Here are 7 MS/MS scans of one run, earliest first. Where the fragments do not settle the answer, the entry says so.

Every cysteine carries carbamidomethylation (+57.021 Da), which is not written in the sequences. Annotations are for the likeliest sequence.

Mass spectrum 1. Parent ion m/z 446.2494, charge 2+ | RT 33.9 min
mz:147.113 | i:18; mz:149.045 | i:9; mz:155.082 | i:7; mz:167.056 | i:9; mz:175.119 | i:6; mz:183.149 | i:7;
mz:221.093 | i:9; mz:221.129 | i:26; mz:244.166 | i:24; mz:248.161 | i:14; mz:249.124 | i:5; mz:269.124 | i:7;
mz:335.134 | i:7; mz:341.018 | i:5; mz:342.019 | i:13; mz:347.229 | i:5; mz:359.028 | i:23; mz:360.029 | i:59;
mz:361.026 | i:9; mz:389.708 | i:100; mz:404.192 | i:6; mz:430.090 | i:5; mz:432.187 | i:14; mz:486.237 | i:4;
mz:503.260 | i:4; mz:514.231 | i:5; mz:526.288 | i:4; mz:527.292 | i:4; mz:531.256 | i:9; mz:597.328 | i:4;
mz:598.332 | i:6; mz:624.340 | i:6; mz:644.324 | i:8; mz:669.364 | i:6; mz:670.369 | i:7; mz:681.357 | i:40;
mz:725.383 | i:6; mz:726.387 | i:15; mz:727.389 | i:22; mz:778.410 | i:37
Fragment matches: y1 at 147.11, internal-PG at 155.08, a2 at 183.15, y2 at 248.16, internal-PGN at 269.12, internal-GNY at 335.13, y3 at 347.23, y7++ at 389.71, internal-PGNY at 432.19, internal-PGNYV at 531.26, y5 at 624.34, y6 at 681.36, y7 at 778.41
Best hit: LPGNYVTK - 99%

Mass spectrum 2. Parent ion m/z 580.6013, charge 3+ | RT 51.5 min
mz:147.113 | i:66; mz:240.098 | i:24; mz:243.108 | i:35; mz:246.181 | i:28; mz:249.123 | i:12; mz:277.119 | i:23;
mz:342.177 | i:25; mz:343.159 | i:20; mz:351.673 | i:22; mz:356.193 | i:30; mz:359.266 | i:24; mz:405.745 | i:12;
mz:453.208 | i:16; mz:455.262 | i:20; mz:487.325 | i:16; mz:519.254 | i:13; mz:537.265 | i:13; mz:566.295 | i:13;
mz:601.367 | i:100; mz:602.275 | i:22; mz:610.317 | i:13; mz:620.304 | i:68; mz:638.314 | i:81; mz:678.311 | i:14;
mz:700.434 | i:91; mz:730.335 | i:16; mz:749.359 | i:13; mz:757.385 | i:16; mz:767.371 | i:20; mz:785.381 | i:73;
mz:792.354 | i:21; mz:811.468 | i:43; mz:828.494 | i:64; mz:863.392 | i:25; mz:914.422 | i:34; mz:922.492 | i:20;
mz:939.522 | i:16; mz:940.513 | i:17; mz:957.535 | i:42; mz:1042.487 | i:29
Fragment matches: y1 at 147.11, y5 at 678.31, b6 at 730.34, y6 at 792.35, y7 at 863.39
Best hit: (+26)-CKPNGFFANCIEEK - 30%

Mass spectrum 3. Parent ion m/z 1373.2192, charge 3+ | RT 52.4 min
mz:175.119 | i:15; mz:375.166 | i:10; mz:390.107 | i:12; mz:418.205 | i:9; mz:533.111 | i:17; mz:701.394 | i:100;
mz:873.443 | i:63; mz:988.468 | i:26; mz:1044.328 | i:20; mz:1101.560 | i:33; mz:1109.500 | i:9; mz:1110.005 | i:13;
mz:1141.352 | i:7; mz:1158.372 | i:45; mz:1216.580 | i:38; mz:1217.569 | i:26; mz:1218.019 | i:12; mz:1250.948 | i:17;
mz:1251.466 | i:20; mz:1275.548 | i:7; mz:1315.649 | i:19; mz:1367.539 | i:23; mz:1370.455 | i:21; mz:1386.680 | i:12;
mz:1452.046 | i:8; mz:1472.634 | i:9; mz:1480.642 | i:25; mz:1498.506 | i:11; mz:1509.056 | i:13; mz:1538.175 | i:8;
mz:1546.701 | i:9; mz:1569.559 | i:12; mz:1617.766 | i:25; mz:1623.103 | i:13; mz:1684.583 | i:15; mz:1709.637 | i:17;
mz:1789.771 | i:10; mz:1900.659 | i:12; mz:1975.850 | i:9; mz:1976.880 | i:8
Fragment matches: y1 at 175.12, b3 at 390.11, y3 at 418.21, b4-NH3 at 533.11, y6 at 701.39, y8 at 873.44, y9 at 988.47, b8 at 1044.33, y10 at 1101.56, y21++ at 1109.50, y21++ iso1 at 1110.01, b9-NH3 at 1141.35, b9 at 1158.37, y11 at 1216.58, b22++ at 1250.95, y12 at 1315.65, parent-NH3+++ at 1367.54, b11 at 1370.46, y13 at 1386.68, y28++ at 1480.64, b12 at 1498.51, b27++ at 1509.06, y14 at 1546.70, b13 at 1569.56, y15 at 1617.77, b29++ at 1623.10, b14 at 1684.58, y17 at 1789.77, b16 at 1900.66, y19 at 1975.85
Best hit: CDNCPYN(-nh3)HNPDQADTDKNGEGDACAVDIDGDGILNER - 55%; or CDN(-nh3)CPYNHNPDQADTDKNGEGDACAVDIDGDGILNER - 10%; or CDNCPYNHN(-nh3)PDQADTDKNGEGDACAVDIDGDGILNER - 5%
Too few site-determining ions to place the modification firmly.

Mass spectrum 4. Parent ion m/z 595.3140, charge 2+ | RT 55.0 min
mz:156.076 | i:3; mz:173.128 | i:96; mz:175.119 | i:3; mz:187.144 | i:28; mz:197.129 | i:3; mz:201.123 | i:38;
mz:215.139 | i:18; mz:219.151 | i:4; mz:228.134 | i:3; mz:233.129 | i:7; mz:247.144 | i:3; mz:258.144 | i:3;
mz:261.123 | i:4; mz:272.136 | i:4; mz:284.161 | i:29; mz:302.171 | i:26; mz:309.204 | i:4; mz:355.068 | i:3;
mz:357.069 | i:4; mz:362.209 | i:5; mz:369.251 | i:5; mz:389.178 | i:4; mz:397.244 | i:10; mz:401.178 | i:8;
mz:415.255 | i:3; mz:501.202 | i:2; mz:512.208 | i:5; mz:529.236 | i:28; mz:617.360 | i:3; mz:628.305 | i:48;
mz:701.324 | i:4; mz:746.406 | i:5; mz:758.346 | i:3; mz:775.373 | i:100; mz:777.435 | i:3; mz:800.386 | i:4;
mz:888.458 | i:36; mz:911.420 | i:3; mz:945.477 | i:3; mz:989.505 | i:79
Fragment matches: a2 at 173.13, y1 at 175.12, internal-IT-CO at 187.14, internal-IT-H2O at 197.13, b2 at 201.12, internal-IT at 215.14, internal-FV-CO at 219.15, internal-VQ at 228.13, internal-FV at 247.14, y2 at 272.14, b3-H2O at 284.16, b3 at 302.17, internal-TLF at 362.21, b4-H2O at 397.24, y3 at 401.18, b4 at 415.26, y4-NH3 at 512.21, y4 at 529.24, y5 at 628.31, y6-NH3 at 758.35, y6 at 775.37, y7 at 888.46, y8 at 989.51
Best hit: SITLFVQED(-h2o)R - 85%

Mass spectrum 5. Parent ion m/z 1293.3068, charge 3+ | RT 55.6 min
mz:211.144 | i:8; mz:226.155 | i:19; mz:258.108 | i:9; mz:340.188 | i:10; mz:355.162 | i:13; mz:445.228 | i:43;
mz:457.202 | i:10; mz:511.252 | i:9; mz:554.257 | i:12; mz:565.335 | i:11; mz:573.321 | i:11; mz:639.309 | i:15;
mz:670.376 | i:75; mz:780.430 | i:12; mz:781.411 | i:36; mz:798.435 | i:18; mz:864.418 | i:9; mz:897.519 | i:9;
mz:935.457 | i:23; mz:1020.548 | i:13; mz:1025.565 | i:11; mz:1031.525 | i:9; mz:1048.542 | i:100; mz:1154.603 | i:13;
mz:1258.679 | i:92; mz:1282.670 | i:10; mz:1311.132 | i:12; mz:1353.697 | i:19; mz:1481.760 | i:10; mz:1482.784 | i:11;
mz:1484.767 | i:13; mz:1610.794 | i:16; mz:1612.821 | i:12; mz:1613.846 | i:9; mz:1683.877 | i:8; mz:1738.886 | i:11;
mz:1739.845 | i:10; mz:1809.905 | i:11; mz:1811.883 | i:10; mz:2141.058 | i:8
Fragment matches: internal-LP at 211.14, internal-PK at 226.16, internal-EQ at 258.11, internal-LPE at 340.19, internal-PEQ at 355.16, y4 at 445.23, internal-EQAQ at 457.20, b5 at 511.25, internal-PEQAQ at 554.26, internal-PKPLE at 565.34, y5 at 573.32, b6 at 639.31, y6 at 670.38, y7-H2O at 780.43, y7-NH3 at 781.41, y7 at 798.44, b8 at 864.42, y8 at 897.52, b9 at 935.46, a10 at 1020.55, y9 at 1025.57, b10-NH3 at 1031.53, b10 at 1048.54, y10 at 1154.60, b12 at 1258.68, y11 at 1282.67, y12 at 1353.70, y13 at 1481.76, b14 at 1484.77, y14 at 1610.79, b15 at 1612.82, b16 at 1683.88, y15 at 1738.89, y16 at 1809.91
Best hit: (+26)-KGSPDQPQALPLPEQAQEQAQEQAQEQVQPKPLES - 75%

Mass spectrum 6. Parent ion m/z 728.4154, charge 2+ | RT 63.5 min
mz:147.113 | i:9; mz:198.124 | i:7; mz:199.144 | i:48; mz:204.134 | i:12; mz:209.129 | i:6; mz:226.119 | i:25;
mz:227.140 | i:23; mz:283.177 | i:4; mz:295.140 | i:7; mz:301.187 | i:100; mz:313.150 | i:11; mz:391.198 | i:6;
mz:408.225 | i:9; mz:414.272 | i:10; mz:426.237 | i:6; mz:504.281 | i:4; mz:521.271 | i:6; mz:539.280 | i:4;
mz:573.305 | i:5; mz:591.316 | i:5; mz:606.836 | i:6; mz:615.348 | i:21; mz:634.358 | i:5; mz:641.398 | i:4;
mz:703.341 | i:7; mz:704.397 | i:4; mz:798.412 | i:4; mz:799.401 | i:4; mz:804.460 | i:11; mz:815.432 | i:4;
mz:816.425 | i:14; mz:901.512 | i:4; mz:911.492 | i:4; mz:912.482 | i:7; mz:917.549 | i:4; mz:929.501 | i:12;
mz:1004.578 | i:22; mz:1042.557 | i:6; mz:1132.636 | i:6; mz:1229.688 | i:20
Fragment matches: y1 at 147.11, internal-PQ-CO at 198.12, a2 at 199.14, y2 at 204.13, b2-H2O at 209.13, internal-PQ at 226.12, b2 at 227.14, y3-H2O at 283.18, internal-SPQ-H2O at 295.14, y3 at 301.19, internal-SPQ at 313.15, internal-IYN at 391.20, y4 at 414.27, internal-PQSI at 426.24, internal-IYNL at 504.28, b5-H2O at 521.27, b5 at 539.28, y11-NH3++ at 606.84, y11++ at 615.35, b6-H2O at 634.36, y6 at 641.40, internal-PQSIYN at 703.34, y7 at 804.46, b7 at 815.43, y8 at 917.55, y9 at 1004.58, b9 at 1042.56, y10 at 1132.64, y11 at 1229.69
Best hit: (+26)-LSPQSIYNLLPGK - 85%

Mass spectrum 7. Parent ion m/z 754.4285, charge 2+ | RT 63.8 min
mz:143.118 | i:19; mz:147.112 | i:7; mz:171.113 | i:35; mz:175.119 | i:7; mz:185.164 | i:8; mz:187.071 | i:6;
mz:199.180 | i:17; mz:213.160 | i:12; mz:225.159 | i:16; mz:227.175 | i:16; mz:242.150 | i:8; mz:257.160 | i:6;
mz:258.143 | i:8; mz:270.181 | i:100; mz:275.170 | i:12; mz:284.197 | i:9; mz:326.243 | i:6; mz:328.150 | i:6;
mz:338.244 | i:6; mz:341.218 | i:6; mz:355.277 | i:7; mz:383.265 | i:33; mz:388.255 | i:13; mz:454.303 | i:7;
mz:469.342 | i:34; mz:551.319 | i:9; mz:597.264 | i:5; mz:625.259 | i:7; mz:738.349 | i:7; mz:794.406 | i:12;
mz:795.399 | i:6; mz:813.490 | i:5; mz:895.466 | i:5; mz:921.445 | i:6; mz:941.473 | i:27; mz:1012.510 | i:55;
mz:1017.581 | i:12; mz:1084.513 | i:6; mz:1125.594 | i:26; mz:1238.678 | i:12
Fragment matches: a2 at 143.12, y1 at 147.11, b2 at 171.11, internal-LV-CO at 185.16, internal-LI-CO at 199.18, internal-LV at 213.16, internal-LI at 227.18, internal-LQ at 242.15, y2-H2O at 257.16, y2-NH3 at 258.14, b3 at 270.18, y2 at 275.17, internal-LVL at 326.24, b4 at 383.27, y3 at 388.26, y4 at 551.32, y6 at 794.41, y7 at 941.47, y8 at 1012.51, y9 at 1125.59, y10 at 1238.68
Best hit: GLVLIAFS(fo)QYLQK - 90%

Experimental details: Sample: Mus musculus. Washed mouse platelets stimulated with thrombin (0.5 U/ml, 5 min); releasate and pellet lysed in SDC, reduced, alkylated, trypsin-digested, StageTip cleanup; nanoLC C18 50 cm, 70 min gradient, Orbitrap DDA top-20 HCD. The sample: genotype: wild type; material: platelet releasate; treatment: thrombin 0.5 U/ml; time: 5 min; sex: male. Proteins were cut into peptides with trypsin. Acquisition details: instrument Q Exactive HF, fragmentation HCD.